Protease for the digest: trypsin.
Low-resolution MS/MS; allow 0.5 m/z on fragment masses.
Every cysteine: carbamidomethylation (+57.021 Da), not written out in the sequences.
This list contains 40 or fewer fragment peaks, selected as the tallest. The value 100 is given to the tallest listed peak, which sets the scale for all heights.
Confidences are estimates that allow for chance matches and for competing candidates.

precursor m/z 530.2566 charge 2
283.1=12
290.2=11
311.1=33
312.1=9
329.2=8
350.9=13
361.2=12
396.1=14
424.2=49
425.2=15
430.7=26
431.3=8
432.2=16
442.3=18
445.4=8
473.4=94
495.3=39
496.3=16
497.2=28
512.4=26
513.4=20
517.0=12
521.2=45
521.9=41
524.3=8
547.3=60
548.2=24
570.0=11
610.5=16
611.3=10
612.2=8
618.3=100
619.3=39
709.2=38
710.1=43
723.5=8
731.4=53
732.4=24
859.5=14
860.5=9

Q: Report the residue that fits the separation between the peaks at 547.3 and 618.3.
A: Subtraction gives 71.0, which matches the residue mass of alanine (A) (71.0).

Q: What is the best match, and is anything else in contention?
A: EAGALADAADR (0.99)

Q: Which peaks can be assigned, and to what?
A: 290.2 [y2] | 361.2 [y3] | 432.2 [y4] | 547.3 [y5] | 618.3 [y6] | 731.4 [y7] | 859.5 [y9] | 329.2 [b4] | 442.3 [b5] | 311.1 [b4-H2O] | 424.2 [b5-H2O] | 495.3 [b6-H2O] | 521.2 [p-H2O++] | 425.2 [b5-H2O isotope] | 496.3 [b6-H2O isotope] | 548.2 [y5 isotope] | 619.3 [y6 isotope] | 732.4 [y7 isotope] | 860.5 [y9 isotope]

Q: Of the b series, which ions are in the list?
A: b4 and b5.

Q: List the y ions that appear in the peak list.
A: y2, y3, y4, y5, y6, y7 and y9.